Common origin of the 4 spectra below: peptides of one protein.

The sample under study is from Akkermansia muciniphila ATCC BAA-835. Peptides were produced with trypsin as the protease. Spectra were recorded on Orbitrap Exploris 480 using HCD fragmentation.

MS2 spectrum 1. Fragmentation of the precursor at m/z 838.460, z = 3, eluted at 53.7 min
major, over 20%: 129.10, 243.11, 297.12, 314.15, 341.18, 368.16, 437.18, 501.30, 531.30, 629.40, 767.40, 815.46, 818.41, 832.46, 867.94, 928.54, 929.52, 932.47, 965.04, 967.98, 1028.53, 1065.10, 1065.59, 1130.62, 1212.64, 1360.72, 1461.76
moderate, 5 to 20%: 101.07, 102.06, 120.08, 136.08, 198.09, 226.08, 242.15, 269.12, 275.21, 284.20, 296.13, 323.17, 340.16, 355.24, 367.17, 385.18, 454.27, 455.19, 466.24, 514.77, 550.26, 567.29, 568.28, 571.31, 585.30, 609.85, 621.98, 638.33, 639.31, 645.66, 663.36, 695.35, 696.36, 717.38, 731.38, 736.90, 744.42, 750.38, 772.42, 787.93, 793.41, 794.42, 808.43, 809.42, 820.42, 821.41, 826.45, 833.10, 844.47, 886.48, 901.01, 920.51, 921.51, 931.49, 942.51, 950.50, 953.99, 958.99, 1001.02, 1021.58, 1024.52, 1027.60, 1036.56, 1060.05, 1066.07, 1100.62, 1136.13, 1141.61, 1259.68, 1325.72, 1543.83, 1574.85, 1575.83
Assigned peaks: 275.21 [y2 +KK]; 501.30 [y4 +PE]; 629.40 [y5 +K]; 744.42 [y6 +D]; 815.46 [y7 +A]; 928.54 [y8 +I]; 1027.60 [y9 +V]; 1130.62 [y10 +C]; 1259.68 [y11 +E]; 1360.72 [y12 +T]; 1461.76 [y13 +T]; 731.38 [y13^2]; 1574.85 [y14 +L]; 787.93 [y14^2]; 844.47 [y15^2 +L]; 901.01 [y16^2 +L]; 929.52 [y17^2 +G]; 965.04 [y18^2 +A]; 1021.58 [y19^2 +I]; 1065.10 [y20^2 +S]; 1100.62 [y21^2 +A]; 1136.13 [y22^2 +A]; 243.11 [b2 +QN]; 314.15 [b3 +A]; 385.18 [b4 +A]; 585.30 [b6 +SI]; 826.45 [b9 +AGL]; 129.10 [y1-H2O]; 242.15 [y4-H2O^2]; 920.51 [y17-H2O^2]; 226.08 [b2-NH3]; 296.13 [b3-H2O]; 297.12 [b3-NH3]; 367.17 [b4-H2O]; 368.16 [b4-NH3]; 455.19 [b5-NH3]; 567.29 [b6-H2O]; 638.33 [b7-H2O]; 639.31 [b7-NH3]; 695.35 [b8-H2O]; 808.43 [b9-H2O]; 809.42 [b9-NH3]; 921.51 [b10-H2O]; 101.07 [a1]; 832.46 [prec-H2O^3]; 284.20 [internal-GLL]; 341.18 [internal-DKP]; 102.06 [immonium E]
Best match: QNAASIAGLLLTTECVIADKPEKK
Confidence in the match: almost certain

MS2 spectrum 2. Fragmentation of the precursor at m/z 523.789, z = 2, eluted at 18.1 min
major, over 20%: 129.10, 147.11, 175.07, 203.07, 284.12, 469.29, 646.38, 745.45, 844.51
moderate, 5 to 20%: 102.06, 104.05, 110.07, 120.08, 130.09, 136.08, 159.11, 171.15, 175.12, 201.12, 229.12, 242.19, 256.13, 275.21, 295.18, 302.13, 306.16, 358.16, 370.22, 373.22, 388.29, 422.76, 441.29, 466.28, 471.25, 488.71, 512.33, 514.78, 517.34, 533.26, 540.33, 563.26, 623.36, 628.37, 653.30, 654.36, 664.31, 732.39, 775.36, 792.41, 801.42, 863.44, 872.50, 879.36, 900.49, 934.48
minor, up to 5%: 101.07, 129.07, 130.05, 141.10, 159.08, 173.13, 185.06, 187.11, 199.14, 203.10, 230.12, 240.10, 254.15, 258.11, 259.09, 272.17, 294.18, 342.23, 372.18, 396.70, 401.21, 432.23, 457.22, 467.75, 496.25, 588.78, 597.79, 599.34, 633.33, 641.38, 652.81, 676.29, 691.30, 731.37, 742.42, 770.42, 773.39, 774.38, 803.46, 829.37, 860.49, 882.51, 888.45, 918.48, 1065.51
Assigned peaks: 147.11 [y1 +K]; 275.21 [y2 +K]; 388.29 [y3 +L]; 517.34 [y4 +E]; 646.38 [y5 +E]; 745.45 [y6 +V]; 373.22 [y6^2]; 844.51 [y7 +V]; 422.76 [y7^2]; 466.28 [y8^2 +S]; 203.07 [b2 +DS]; 302.13 [b3 +V]; 129.10 [y1-H2O]; 130.09 [y1-NH3]; 185.06 [b2-H2O]; 284.12 [b3-H2O]; 175.07 [a2]; 514.78 [prec-H2O^2]; 159.11 [internal-SV-CO]; 171.15 [internal-VV-CO]; 187.11 [internal-SV]; 199.14 [internal-VV]; 201.12 [internal-VE-CO]; 229.12 [internal-VE]; 242.19 [internal-LK]; 259.09 [internal-EE]; 358.16 [internal-VEE]; 372.18 [internal-EEL]; 471.25 [internal-VEEL]; 102.06 [immonium E]
Best match: DSVVEELKK
Confidence in the match: almost certain

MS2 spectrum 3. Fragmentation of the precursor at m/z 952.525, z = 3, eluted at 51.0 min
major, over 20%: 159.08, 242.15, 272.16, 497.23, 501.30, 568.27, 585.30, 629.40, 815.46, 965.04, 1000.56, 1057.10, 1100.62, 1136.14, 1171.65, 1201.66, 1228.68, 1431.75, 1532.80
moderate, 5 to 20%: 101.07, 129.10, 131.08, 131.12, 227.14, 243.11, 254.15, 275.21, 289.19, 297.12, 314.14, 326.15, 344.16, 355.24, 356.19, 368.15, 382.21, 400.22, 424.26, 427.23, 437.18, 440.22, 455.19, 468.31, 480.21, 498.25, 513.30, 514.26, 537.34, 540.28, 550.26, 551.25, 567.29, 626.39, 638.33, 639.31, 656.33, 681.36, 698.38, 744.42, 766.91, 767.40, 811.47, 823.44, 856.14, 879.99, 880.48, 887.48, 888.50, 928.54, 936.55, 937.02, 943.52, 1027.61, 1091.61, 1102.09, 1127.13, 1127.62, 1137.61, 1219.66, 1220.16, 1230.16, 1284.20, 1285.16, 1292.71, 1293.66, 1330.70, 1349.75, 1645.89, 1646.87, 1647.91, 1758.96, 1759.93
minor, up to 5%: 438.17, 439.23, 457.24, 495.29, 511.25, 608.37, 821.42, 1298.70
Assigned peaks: 275.21 [y2 +KK]; 501.30 [y4 +PE]; 629.40 [y5 +K]; 744.42 [y6 +D]; 815.46 [y7 +A]; 928.54 [y8 +I]; 1027.61 [y9 +V]; 1201.66 [y10 +C(pam)]; 1330.70 [y11 +E]; 1431.75 [y12 +T]; 1532.80 [y13 +T]; 766.91 [y13^2]; 1645.89 [y14 +L]; 823.44 [y14^2]; 1758.96 [y15 +L]; 879.99 [y15^2]; 965.04 [y17^2 +GL]; 1000.56 [y18^2 +A]; 1057.10 [y19^2 +I]; 1100.62 [y20^2 +S]; 1136.14 [y21^2 +A]; 1171.65 [y22^2 +A]; 1228.68 [y23^2 +N]; 1292.71 [y24^2 +Q]; 159.08 [b2 +SA]; 272.16 [b3 +L]; 400.22 [b4 +Q]; 514.26 [b5 +N]; 585.30 [b6 +A]; 656.33 [b7 +A]; 129.10 [y1-H2O]; 242.15 [y4-H2O^2]; 1091.61 [y20-H2O^2]; 1127.13 [y21-H2O^2]; 1127.62 [y21-NH3^2]; 1219.66 [y23-H2O^2]; 1220.16 [y23-NH3^2]; 1284.20 [y24-NH3^2]; 254.15 [b3-H2O]; 382.21 [b4-H2O]; 497.23 [b5-NH3]; 567.29 [b6-H2O]; 568.27 [b6-NH3]; 638.33 [b7-H2O]; 639.31 [b7-NH3]; 131.08 [a2]; 243.11 [internal-QN]; 314.14 [internal-QNA]; 344.16 [internal-NAAS]; 356.19 [internal-LQN]; 101.07 [immonium Q]; 767.40 [y13^2+i]
Best match: SALQNAASIAGLLLTTEC(pam)VIADKPEKK
Confidence in the match: highly likely

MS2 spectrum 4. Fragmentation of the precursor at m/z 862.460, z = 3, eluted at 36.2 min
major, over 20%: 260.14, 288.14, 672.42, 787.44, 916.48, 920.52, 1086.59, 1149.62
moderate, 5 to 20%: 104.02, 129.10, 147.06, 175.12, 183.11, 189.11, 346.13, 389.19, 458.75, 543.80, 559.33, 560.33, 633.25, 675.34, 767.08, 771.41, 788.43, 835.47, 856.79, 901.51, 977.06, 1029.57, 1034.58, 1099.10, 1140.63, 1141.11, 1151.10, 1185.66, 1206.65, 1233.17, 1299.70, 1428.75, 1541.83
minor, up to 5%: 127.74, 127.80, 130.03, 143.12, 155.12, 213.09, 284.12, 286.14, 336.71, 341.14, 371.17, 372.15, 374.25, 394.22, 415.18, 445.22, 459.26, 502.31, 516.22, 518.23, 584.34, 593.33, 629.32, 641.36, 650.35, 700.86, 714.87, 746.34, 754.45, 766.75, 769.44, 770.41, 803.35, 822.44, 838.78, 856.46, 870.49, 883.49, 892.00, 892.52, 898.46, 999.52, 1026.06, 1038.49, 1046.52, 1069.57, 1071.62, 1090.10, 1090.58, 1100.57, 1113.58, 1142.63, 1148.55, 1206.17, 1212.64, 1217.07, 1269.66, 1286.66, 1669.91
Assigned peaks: 175.12 [y1 +R]; 374.25 [y3 +AK]; 502.31 [y4 +Q]; 559.33 [y5 +G]; 672.42 [y6 +L]; 336.71 [y6^2]; 787.44 [y7 +D]; 394.22 [y7^2]; 916.48 [y8 +E]; 458.75 [y8^2]; 1029.57 [y9 +I]; 1086.59 [y10 +G]; 543.80 [y10^2]; 1185.66 [y11 +V]; 593.33 [y11^2]; 1299.70 [y12 +N]; 650.35 [y12^2]; 1428.75 [y13 +E]; 714.87 [y13^2]; 1541.83 [y14 +L]; 771.41 [y14^2]; 835.47 [y15^2 +K]; 892.00 [y16^2 +I]; 920.52 [y17^2 +G]; 977.06 [y18^2 +L]; 1034.58 [y19^2 +D]; 1099.10 [y20^2 +E]; 1149.62 [y21^2 +T]; 1206.17 [y22^2 +I]; 288.14 [b2 +C(pam)I]; 389.19 [b3 +T]; 518.23 [b4 +E]; 633.25 [b5 +D]; 746.34 [b6 +L]; 803.35 [b7 +G]; 1286.66 [b11]; 700.86 [b12^2 +N]; 769.44 [y7-H2O]; 770.41 [y7-NH3]; 1069.57 [y10-NH3]; 641.36 [y12-H2O^2]; 883.49 [y16-NH3^2]; 1026.06 [y19-NH3^2]; 1090.10 [y20-H2O^2]; 1090.58 [y20-NH3^2]; 1141.11 [y21-NH3^2]; 371.17 [b3-H2O]; 147.06 [a1]; 260.14 [a2]; 856.46 [prec-H2O^3]; 856.79 [prec-NH3^3]; 286.14 [internal-DLG]; 346.13 [internal-TED]; 415.18 [internal-EDLG]
Best match: C(pam)ITEDLGIKLENVGIEDLGQAKR
Confidence in the match: highly likely

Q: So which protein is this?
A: Chaperonin GroEL (groEL, B2UKV8).

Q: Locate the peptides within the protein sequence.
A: DSVVEELKK (124-132), CITEDLGIKLENVGIEDLGQAKR (299-321), SALQNAASIAGLLLTTECVIADKPEKK (501-527), QNAASIAGLLLTTECVIADKPEKK (504-527).

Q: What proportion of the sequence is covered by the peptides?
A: Coverage by residue: 59 of 550 (11%).